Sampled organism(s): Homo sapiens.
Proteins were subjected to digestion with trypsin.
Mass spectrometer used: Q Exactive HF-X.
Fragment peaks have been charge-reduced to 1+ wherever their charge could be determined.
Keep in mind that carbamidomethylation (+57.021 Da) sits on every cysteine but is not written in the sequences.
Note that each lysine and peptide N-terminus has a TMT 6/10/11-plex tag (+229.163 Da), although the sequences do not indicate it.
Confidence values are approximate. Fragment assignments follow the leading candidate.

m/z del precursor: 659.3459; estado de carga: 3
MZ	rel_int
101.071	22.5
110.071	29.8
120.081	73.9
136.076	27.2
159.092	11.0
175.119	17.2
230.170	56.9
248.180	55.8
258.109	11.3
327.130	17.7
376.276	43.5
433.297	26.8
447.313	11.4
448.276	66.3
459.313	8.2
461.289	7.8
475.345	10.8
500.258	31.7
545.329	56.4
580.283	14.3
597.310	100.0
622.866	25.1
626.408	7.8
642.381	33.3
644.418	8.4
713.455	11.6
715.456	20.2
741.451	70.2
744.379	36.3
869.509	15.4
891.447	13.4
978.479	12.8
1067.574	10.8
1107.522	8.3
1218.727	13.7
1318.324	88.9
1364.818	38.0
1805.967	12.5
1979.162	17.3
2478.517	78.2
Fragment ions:
* 101.07 = Imm-Q
* 120.08 = Imm-F
* 175.12 = y(1)
* 230.17 = cleaved tag
* 258.11 = internal-QE
* 448.28 = b(2)
* 500.26 = y(5)
* 545.33 = b(3)
* 580.28 = y(6)-NH3
* 597.31 = y(6)
* 642.38 = b(4)
* 713.46 = a(5)
* 741.45 = b(5)
* 744.38 = y(7)
* 869.51 = b(6)
* 891.45 = y(8)
* 978.48 = y(9)
* 1067.57 = b(8)-H2O
* 1107.52 = y(10)
Possible peptides:
1. FAPPVQESFFPPGGNR, probability 0.99
Elemental formula: C90[13C]4H135N22[15N]O24 | Monoisotopic mass: 1975.0155 Da | Precursor error: +0.2 ppm | Share of listed intensity explained: 54% | Bonds covered: 11 of 15 | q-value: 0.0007 | Protein's organism: Homo sapiens | Precursor neutral mass: 1975.016 Da | Residues the ladder does not order: F1-A2, P12-N15